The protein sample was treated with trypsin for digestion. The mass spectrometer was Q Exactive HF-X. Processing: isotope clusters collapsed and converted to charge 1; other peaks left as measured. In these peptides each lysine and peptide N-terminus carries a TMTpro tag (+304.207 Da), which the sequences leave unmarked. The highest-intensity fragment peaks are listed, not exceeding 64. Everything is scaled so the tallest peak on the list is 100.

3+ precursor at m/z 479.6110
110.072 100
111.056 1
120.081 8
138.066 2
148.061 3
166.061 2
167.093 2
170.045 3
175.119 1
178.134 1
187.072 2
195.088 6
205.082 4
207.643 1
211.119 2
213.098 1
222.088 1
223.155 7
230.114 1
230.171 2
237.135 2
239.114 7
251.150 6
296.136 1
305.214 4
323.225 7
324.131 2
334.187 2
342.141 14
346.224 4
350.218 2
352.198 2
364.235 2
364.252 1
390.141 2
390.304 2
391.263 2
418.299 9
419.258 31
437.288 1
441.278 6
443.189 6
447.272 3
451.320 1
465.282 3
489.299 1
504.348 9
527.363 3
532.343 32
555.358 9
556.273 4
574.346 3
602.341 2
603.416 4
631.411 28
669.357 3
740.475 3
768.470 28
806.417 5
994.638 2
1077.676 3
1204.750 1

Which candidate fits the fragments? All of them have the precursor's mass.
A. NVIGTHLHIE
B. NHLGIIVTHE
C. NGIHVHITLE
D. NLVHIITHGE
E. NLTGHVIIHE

NLVHIITHGE, option D. Matched b and y ions: 4 for A, 2 for B, 2 for C, 13 for D and 3 for E.

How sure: 0.99
Assignments: 110.072 imm H, 532.343 b2, 419.258 b1, 768.470 b4, 631.411 b3, 342.141 y3, 504.348 a2, 223.155 int(HI-CO), 239.114 int(TH), 443.189 y4, 251.150 int(HI), 195.088 int(HG), 441.278 b5++, 806.417 y7, 305.214 cleaved tag, 556.273 y5, 603.416 a3, 205.082 y2, 148.061 y1, 669.357 y6, 1077.676 b7-H2O, 465.282 int(HIIT), 740.475 a4, 211.119 int(TH-CO), 187.072 y2-H2O, 352.198 int(ITH), 364.235 int(HII), 324.131 y3-H2O, 350.218 int(LVH), 334.187 int(ITH-H2O), 994.638 b6, 237.135 int(VH), 167.093 int(HG-CO), 391.263 a1, 296.136 int(THG)